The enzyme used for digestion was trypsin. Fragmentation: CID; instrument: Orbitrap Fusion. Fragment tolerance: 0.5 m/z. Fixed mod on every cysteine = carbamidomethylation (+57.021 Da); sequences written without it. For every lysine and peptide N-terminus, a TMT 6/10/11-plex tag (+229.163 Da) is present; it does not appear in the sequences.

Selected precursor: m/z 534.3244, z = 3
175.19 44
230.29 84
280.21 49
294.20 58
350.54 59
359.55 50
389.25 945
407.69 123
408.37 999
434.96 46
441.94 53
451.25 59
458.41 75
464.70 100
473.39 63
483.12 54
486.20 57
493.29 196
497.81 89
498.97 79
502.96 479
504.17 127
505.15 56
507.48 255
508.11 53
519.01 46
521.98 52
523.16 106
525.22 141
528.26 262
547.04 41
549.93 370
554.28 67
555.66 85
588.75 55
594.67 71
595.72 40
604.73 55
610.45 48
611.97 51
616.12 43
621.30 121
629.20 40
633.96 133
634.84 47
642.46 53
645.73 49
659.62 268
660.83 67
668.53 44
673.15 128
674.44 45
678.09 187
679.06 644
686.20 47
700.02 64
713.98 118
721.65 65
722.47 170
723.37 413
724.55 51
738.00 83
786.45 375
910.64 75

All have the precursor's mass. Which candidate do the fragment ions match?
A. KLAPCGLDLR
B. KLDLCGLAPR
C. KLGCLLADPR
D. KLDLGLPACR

Which one? D, KLDLGLPACR.

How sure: very strong
Peak annotations: 408.37 (b3++); 451.25 (y8++); 464.70 (b4++); 493.29 (b5++); 502.96 (y4); 507.48 (y9++); 528.26 (precursor-H2O+++); 549.93 (b6++); 616.12 (y5); 633.96 (b8++); 673.15 (y6); 713.98 (b9++); 786.45 (y7)